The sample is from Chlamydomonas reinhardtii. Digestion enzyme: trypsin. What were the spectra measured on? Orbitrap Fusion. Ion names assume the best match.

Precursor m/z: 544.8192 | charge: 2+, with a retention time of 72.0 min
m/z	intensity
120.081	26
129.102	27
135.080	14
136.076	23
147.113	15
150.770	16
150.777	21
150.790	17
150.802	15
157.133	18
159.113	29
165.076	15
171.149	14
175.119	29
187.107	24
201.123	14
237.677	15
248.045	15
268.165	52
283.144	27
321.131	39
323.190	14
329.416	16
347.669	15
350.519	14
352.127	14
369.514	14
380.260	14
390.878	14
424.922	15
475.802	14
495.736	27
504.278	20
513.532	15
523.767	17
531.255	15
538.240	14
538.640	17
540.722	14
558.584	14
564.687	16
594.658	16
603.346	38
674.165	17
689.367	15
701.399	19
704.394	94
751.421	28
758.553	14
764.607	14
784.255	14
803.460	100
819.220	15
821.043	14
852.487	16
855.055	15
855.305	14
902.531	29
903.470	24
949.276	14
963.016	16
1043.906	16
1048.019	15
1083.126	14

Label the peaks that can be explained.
{"175.119": "y1", "504.278": "y4", "603.346": "y5", "704.394": "y6", "803.460": "y7", "902.531": "y8", "187.107": "b2", "268.165": "b3-H2O", "159.113": "a2"}

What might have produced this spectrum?
1. VSVVTVTLDR: 0.99

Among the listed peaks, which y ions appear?
y1, y4, y5, y6, y7 and y8.